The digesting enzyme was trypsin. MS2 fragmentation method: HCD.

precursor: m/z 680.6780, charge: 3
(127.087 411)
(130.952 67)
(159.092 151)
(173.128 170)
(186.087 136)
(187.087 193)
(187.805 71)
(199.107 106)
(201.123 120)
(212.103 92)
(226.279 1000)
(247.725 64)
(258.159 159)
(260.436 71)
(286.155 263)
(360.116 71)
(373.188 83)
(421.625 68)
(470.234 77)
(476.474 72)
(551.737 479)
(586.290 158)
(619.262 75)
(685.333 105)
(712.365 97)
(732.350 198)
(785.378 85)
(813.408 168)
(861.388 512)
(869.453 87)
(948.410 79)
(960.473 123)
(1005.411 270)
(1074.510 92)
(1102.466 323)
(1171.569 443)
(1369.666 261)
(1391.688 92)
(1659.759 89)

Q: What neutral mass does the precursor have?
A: 2039.012 Da; that is (m/z − 1.00728) times 3.

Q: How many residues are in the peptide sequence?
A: Residues: 18.

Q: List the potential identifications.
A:
#1 VWSLGQPTPNFTLEGHEK (secure)

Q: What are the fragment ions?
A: 470.23 [y4] | 712.37 [y6] | 813.41 [y7] | 960.47 [y8] | 1074.51 [y9] | 1171.57 [y10] | 586.29 [y10++] | 1369.67 [y12] | 685.33 [y12++] | 286.16 [b2] | 373.19 [b3] | 869.45 [b8] | 258.16 [a2] | 159.09 [immonium W]

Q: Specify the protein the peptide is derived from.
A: Coatomer subunit beta' (CHLRE_02g118500v5, A8JGS8, Chlamydomonas reinhardtii), residues 169 to 186.

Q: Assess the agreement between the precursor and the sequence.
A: m/z calculated: 680.6777. Resulting error: +0.5 ppm.

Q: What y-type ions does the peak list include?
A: y4, y6, y7, y8, y9, y10 and y12.

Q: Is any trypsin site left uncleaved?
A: It has none.